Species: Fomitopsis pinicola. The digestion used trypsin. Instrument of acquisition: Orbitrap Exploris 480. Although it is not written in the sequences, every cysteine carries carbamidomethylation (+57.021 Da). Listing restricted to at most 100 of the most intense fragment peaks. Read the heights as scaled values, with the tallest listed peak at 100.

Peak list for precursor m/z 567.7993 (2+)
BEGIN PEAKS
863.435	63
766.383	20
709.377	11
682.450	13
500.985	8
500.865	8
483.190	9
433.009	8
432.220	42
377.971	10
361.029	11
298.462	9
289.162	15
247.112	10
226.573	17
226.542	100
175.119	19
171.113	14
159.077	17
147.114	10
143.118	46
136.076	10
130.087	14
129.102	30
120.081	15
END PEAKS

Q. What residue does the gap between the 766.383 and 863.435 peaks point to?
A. It works out to 97.052, which fits proline (P) (residue mass 97.053).

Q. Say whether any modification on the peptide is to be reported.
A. Nope.

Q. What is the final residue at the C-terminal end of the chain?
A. R, arginine.

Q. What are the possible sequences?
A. {"SALPGGYQSVR": "almost certain, 99%"}

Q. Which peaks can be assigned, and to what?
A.
* 136.076 = immonium Y
* 159.077 = b2
* 175.119 = y1
* 432.220 = y8²⁺
* 709.377 = y6
* 766.383 = y7
* 863.435 = y8

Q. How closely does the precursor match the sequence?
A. Using the theoretical m/z of 567.7987, one obtains an error of +1.0 ppm.

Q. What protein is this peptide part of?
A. Homoserine dehydrogenase (FOMPIDRAFT_1118818, S8EBS9, Fomitopsis schrenkii), residues 246 to 256.